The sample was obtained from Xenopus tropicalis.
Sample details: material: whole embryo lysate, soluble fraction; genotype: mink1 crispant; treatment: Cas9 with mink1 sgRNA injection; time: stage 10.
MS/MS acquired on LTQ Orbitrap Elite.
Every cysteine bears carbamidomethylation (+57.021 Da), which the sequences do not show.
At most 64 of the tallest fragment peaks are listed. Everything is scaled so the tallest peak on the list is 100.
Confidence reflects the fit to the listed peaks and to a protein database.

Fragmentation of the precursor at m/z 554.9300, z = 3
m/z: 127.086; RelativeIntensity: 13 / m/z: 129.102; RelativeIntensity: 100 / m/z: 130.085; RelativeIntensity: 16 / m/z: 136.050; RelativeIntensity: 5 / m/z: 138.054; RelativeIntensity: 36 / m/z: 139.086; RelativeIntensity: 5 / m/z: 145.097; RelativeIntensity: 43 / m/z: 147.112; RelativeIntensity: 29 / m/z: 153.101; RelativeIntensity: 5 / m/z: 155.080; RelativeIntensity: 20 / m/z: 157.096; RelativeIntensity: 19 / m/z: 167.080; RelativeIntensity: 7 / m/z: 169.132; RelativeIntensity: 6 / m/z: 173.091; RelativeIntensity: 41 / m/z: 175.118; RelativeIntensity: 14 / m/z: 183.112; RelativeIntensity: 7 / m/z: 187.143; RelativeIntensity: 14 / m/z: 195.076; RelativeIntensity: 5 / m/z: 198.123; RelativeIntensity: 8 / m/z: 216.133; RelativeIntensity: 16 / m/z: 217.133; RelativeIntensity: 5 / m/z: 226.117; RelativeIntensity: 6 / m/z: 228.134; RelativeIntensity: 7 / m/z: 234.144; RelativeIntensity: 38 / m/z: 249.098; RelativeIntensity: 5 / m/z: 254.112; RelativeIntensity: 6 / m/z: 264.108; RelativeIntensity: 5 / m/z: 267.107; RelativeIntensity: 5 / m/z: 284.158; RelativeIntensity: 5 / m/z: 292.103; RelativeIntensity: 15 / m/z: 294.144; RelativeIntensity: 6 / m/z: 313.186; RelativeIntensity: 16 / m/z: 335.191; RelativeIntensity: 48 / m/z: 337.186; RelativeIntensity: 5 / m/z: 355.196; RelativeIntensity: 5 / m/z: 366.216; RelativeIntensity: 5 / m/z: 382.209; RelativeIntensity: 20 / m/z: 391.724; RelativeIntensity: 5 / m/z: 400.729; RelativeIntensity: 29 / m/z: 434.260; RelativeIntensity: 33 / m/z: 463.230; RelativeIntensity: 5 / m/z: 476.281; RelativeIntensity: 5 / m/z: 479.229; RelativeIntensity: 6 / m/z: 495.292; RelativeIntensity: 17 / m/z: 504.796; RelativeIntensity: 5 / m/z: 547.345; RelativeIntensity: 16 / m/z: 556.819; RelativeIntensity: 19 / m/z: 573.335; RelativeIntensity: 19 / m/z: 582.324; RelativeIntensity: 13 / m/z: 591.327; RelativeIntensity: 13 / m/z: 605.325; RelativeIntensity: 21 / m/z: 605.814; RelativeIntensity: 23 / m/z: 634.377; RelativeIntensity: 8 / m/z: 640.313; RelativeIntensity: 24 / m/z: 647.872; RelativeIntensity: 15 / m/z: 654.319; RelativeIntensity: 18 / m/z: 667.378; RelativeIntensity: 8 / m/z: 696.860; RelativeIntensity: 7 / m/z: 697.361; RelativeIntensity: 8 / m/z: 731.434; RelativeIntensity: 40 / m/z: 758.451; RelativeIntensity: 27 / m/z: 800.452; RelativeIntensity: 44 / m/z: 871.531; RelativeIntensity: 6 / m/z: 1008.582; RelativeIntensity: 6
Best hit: ATLS[Phospho]PSKS[Phospho]PSLVTSK
ID confidence: 0.98
Other contenders: none in contention
Modifications: phosphorylation on S4 and phosphorylation on S8 | Precursor mass error: +0.2 ppm | Intensity explained: 61% | Backbone bonds with an ion: 9 of 14
Peaks accounted for:
y1-H2O	129.102
y1-NH3	130.085
a2	145.097
y1	147.112
b2-H2O	155.080
b2	173.091
y2-H2O	216.133
y2-H2O iso1	217.133
y2	234.144
PSK internal	313.186
y3	335.191
b4-H3PO4	355.196
y7++	366.216
y8-H3PO4++	400.729
y4	434.260
y5	547.345
y11-H3PO4++	556.819
y11++	605.814
y6	634.377
y12-H3PO4++	640.313
b7-H3PO4	667.378
y13-H3PO4++	696.860
y13-H3PO4++ iso1	697.361
y7	731.434
y8-H3PO4	800.452